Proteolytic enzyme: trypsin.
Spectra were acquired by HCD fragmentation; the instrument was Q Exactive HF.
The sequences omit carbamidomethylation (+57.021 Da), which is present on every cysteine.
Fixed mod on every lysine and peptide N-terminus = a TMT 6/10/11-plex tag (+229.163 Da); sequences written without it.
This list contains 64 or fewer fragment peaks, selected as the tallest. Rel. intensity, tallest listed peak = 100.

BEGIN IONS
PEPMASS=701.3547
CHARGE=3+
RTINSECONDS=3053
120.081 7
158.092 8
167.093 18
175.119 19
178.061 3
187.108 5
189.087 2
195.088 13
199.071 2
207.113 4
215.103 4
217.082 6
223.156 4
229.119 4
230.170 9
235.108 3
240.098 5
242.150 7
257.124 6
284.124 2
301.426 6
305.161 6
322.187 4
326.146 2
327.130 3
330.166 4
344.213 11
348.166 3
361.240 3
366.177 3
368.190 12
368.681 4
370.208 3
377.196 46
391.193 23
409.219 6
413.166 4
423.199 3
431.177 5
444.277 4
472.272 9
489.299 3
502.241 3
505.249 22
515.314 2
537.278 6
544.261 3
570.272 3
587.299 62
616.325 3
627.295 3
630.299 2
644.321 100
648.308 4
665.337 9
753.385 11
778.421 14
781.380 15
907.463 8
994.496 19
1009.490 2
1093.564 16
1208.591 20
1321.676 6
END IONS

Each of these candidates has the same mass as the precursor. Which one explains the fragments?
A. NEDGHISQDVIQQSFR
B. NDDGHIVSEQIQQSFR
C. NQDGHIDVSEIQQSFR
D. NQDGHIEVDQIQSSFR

(C)
Count of matched b and y ions: 7 for A, 7 for B, 19 for C and 11 for D.

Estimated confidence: 99%
Identified fragments: 120.081 = imm. F, 158.092 = y1-NH3, 167.093 = internal GH-CO, 175.119 = y1, 187.108 = internal VS, 189.087 = internal SE-CO, 195.088 = internal GH, 199.071 = internal SE-H2O, 207.113 = internal SF-CO, 215.103 = internal DV, 217.082 = internal SE, 229.119 = internal ID, 230.170 = whole tag, 235.108 = internal SF, 242.150 = internal IQ, 257.124 = internal QQ, 305.161 = y2-NH3, 322.187 = y2, 330.166 = internal SEI, 344.213 = b1, 366.177 = internal HID, 370.208 = internal IQQ, 391.193 = b5^2+, 409.219 = y3, 423.199 = internal DGHI, 431.177 = internal DVSE, 444.277 = a2, 472.272 = b2, 505.249 = b7^2+, 537.278 = y4, 570.272 = b3-NH3, 587.299 = b3, 616.325 = a4, 627.295 = b4-NH3, 644.321 = b4, 648.308 = y5-NH3, 665.337 = y5, 753.385 = a5, 778.421 = y6, 781.380 = b5, 907.463 = y7, 994.496 = y8, 1009.490 = b7, 1093.564 = y9, 1208.591 = y10, 1321.676 = y11